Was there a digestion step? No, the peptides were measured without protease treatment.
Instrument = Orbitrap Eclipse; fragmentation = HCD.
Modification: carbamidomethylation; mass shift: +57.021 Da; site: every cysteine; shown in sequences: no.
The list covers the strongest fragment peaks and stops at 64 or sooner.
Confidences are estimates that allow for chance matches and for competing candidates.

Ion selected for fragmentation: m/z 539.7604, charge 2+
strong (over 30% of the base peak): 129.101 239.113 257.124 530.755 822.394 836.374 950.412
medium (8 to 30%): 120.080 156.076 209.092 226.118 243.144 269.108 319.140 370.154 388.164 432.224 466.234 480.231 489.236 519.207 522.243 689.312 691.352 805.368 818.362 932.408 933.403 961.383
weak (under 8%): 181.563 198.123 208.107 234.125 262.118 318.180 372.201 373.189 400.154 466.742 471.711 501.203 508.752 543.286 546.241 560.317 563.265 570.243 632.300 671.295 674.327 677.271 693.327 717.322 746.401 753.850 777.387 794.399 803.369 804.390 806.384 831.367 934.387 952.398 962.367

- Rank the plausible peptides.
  {"KNFGLMMHT": "99%"}

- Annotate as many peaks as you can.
  120.080,imm. F
226.118,b2-NH3
234.125,internal NF-CO
239.113,y2-H2O
243.144,b2
257.124,y2
262.118,internal NF
269.108,internal MH
318.180,internal FGL
319.140,internal NFG
370.154,y3-H2O
372.201,b3-H2O
373.189,b3-NH3
388.164,y3
432.224,internal NFGL
471.711,b8-NH3++
480.231,b8++
519.207,y4
530.755,prec-H2O++
543.286,b5-NH3
560.317,b5
671.295,y6-H2O
674.327,b6-NH3
689.312,y6
691.352,b6
794.399,a7
804.390,b7-H2O
805.368,b7-NH3
818.362,y7-H2O
822.394,b7
836.374,y7
932.408,y8-H2O
933.403,y8-NH3
950.412,y8

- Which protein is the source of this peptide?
  Mammaglobin-B (SCGB2A1, O75556), residues 75 to 83.